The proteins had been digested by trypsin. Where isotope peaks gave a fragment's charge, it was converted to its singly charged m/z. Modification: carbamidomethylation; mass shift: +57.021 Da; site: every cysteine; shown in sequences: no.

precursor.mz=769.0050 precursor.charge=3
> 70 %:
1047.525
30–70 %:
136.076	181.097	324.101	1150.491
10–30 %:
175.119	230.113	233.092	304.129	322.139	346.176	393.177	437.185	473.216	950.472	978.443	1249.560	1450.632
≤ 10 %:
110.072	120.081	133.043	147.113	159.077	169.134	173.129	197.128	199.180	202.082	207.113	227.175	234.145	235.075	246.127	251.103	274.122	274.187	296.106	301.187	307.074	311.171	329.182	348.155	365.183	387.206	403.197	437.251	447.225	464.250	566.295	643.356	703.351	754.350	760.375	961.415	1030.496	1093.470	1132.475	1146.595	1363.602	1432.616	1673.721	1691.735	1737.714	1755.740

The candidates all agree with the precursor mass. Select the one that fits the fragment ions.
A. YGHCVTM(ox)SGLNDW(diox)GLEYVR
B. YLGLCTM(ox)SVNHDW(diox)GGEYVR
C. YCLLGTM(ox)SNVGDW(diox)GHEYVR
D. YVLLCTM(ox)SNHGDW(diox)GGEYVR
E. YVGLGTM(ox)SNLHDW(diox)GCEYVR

Result: C, YCLLGTM(ox)SNVGDW(diox)GHEYVR.

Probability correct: 90%
Identified fragments: imm H 110.07, imm C(cam) 133.04, imm Y 136.08, int. GT 159.08, y1 175.12, int. LL-CO 199.18, int. SN 202.08, int. LL 227.18, int. M(ox)S 235.08, int. CL-CO 246.13, int. CL 274.12, y2 274.19, a2 296.11, b2 324.10, int. CLL 387.21, b3 437.19, y3 437.25, y4 566.30, y5 703.35, y6 760.38, y7-NH3 961.42, y7 978.44, y8 1093.47, y9-H2O 1132.48, y9 1150.49, y10 1249.56, y11 1363.60, y12-H2O 1432.62, y12 1450.63, y15-CH4SO 1691.74, y15-H2O 1737.71, y15 1755.74